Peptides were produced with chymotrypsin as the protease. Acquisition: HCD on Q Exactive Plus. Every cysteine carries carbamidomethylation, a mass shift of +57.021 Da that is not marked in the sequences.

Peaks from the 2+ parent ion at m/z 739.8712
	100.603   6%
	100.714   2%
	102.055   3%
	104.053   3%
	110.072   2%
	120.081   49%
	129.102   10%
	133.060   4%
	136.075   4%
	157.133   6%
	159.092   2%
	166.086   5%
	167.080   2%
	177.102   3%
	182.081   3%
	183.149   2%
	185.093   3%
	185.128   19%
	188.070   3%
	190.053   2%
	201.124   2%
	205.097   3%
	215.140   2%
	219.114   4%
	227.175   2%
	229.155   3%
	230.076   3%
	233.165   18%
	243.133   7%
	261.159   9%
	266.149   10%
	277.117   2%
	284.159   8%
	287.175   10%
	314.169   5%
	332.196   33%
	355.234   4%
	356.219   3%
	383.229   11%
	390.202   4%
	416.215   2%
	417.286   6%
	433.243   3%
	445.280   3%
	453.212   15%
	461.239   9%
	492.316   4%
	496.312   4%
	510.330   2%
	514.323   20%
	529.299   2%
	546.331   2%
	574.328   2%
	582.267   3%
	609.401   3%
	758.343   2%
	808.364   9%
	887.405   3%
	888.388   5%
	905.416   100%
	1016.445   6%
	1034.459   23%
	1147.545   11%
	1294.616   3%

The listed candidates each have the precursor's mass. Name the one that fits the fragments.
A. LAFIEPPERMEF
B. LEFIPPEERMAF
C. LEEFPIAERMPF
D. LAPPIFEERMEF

A - LAFIEPPERMEF. Matching the b and y ions to the spectrum gives 12 for A, 3 for B, 2 for C and 5 for D.

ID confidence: 0.99
Peak labels: [(102.055, "immonium E"), (104.053, "immonium M"), (120.081, "immonium F"), (157.133, "a2"), (166.086, "y1"), (185.128, "b2"), (215.140, "int. IE-CO"), (219.114, "int. AF"), (233.165, "int. FI-CO"), (243.133, "int. IE"), (261.159, "int. FI"), (277.117, "y2-H2O"), (332.196, "b3"), (390.202, "int. FIE"), (417.286, "a4"), (445.280, "b4"), (453.212, "y7++"), (461.239, "int. AFIE"), (546.331, "a5"), (574.328, "b5"), (582.267, "y4"), (808.364, "y6"), (887.405, "y7-H2O"), (888.388, "y7-NH3"), (905.416, "y7"), (1016.445, "y8-H2O"), (1034.459, "y8"), (1147.545, "y9"), (1294.616, "y10")]